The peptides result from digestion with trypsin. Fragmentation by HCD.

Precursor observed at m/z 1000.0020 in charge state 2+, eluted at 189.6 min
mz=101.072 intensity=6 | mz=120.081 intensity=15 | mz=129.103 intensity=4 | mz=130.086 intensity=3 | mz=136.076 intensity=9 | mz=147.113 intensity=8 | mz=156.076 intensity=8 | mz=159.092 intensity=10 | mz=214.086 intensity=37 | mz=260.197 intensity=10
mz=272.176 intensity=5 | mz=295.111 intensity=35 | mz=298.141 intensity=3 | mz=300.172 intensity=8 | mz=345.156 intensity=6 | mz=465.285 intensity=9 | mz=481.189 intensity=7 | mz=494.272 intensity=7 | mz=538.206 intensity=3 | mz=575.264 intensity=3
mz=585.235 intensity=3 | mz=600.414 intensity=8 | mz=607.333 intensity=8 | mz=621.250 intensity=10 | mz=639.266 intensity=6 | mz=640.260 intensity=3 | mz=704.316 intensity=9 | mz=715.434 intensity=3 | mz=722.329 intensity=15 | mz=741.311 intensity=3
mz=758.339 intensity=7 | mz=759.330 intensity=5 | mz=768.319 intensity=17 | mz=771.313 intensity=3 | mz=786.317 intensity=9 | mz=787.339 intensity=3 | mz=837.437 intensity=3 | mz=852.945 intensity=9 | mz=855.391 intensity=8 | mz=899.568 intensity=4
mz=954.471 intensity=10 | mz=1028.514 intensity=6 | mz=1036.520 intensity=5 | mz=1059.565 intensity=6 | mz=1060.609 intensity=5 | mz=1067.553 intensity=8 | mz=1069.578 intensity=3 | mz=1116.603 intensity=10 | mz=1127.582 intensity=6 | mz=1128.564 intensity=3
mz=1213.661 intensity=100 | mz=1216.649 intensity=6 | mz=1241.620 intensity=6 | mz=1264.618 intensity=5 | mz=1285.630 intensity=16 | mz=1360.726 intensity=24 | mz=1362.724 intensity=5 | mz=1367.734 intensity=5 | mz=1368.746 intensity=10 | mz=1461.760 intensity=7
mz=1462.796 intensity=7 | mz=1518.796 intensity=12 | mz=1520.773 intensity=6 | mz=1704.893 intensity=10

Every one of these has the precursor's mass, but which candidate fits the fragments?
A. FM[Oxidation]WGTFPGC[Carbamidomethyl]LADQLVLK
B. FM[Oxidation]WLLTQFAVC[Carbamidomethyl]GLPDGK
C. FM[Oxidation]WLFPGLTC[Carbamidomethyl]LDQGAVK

A. Per candidate, the matched b and y ions number 18 for A, 6 for B and 6 for C.

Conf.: 99%
Annotated peaks: 1213.66: y11+, 295.11: b2+, 1360.73: y12+, 768.32: b6-H2O+, 120.08: imm(F), 722.33: b6-CH4SO+, 1518.80: y14+, 159.09: imm(W), 1704.89: y15+, 621.25: b5-H2O+, 1116.60: y10+, 260.20: y2+, 852.95: y15++, 786.32: b6+, 147.11: y1+, 600.41: y5+, 607.33: y11++, 1461.76: y13+, 481.19: b3+, 639.27: b5+, 345.16: WGT internal, 101.07: imm(Q), 899.57: y8+, 129.10: y1-H2O+, 538.21: b4+, 575.26: b5-CH4SO+, 715.43: y6+, 130.09: y1-NH3+